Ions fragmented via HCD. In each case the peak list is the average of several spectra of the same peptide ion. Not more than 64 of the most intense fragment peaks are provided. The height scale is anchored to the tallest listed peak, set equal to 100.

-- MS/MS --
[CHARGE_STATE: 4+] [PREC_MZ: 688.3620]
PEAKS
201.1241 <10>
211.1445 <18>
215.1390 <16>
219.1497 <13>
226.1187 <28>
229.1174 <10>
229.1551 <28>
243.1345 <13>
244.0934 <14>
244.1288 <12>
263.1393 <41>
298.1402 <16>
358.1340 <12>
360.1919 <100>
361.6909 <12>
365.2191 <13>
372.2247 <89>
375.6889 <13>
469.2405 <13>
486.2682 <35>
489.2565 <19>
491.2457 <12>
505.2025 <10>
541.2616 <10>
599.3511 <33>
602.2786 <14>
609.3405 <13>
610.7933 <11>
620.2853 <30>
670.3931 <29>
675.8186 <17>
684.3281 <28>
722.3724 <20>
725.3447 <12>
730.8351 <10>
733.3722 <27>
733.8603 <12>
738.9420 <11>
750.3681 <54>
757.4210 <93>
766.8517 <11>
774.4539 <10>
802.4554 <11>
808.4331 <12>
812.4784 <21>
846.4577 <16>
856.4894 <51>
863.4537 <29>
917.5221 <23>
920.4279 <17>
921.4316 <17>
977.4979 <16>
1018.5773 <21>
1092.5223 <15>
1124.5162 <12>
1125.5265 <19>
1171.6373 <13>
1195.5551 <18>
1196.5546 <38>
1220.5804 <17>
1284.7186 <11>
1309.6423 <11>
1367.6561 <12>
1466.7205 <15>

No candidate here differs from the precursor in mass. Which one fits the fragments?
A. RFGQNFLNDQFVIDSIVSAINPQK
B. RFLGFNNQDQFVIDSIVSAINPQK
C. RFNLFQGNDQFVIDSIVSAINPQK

RFGQNFLNDQFVIDSIVSAINPQK, labeled A. A count of matched b and y ions gives 20 for A, 17 for B and 18 for C.

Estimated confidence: 99%
What each peak is: 201.12 [SI internal], 226.12 [PQ internal], 229.12 [ID internal], 244.09 [DQ internal], 358.13 [NDQ internal], 372.22 [y3], 375.69 [b6^2+], 469.24 [y4-NH3], 486.27 [y4], 489.26 [b4], 505.20 [NDQF internal], 599.35 [y5], 602.28 [b10-NH3^2+], 610.79 [b10^2+], 670.39 [y6], 675.82 [b11-NH3^2+], 684.33 [b11^2+], 722.37 [a6], 725.34 [b12-NH3^2+], 733.86 [b12^2+], 750.37 [b6], 757.42 [y7], 856.49 [y8], 863.45 [b7], 977.50 [b8], 1092.52 [b9], 1171.64 [y11], 1220.58 [b10], 1284.72 [y12], 1367.66 [b11], 1466.72 [b12]